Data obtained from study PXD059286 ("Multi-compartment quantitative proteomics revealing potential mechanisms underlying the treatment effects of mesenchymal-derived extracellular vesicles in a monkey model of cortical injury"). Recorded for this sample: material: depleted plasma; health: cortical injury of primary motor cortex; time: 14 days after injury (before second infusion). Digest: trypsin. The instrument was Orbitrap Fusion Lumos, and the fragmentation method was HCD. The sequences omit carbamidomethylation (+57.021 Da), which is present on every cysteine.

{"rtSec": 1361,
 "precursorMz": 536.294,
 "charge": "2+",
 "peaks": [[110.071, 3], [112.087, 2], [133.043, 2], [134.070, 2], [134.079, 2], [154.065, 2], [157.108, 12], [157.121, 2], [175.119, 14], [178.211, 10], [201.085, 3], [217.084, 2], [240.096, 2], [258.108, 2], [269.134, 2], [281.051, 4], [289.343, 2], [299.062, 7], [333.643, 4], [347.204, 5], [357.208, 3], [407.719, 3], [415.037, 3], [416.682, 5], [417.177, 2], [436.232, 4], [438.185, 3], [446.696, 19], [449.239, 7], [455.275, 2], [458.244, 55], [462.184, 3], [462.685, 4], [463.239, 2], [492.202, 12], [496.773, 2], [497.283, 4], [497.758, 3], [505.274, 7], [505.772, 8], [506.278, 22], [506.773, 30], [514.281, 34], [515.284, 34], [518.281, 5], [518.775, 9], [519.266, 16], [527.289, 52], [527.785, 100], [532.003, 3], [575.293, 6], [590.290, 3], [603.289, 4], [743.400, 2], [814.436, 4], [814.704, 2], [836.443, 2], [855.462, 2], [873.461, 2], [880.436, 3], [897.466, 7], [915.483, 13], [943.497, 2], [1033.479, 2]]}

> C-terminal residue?
Residue: arginine (R).

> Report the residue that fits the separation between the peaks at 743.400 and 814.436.
Gap of 71.036 observed, consistent with residue mass 71.037 for alanine (A).

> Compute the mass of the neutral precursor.
1070.573 Da; that is (m/z − 1.00728) times 2.

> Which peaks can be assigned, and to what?
112.087 immonium R-NH3
157.108 y1-H2O
175.119 y1
201.085 int AE
407.719 y6^2+
449.239 b7^2+
458.244 b4
527.289 parent-H2O^2+
527.785 parent-NH3^2+
743.400 y5
814.436 y6
880.436 b7-NH3
897.466 b7
915.483 y7

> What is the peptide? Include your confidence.
RTAERWPR (confidence 98%)

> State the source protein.
ATP-dependent 6-phosphofructokinase (PFKL, A0A5F8AMU1), residues 169 to 176.